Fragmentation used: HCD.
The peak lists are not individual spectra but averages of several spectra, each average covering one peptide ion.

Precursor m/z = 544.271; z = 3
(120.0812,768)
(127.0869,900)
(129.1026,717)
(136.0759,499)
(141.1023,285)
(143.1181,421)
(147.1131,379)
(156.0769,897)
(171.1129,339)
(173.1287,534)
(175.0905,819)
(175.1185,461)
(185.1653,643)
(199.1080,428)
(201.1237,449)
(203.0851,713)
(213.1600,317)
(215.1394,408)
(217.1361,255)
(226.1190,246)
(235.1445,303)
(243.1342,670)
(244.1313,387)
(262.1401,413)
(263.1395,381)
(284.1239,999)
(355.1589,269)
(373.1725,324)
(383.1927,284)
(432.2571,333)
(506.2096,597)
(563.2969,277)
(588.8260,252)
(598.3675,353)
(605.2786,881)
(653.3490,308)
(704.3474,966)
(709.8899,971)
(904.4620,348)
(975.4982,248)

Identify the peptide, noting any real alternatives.
1) AMAPADVASIVVDEDK - firm

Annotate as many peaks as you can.
- y1-H2O, 129.1026
- y1, 147.1131
- a2, 175.0905
- b2, 203.0851
- y2-H2O, 244.1313
- y2, 262.1401
- int. PAD, 284.1239
- int. APAD, 355.1589
- y3-H2O, 373.1725
- int. PADV, 383.1927
- y4, 506.2096
- y5, 605.2786
- y6, 704.3474
- y8, 904.4620
- y9, 975.4982

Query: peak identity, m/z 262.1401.
m/z 262.1401, ion y2, the last 2 residues (DK), charge 1+.

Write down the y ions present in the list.
y1, y2, y4, y5, y6, y8 and y9.

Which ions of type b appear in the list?
b2.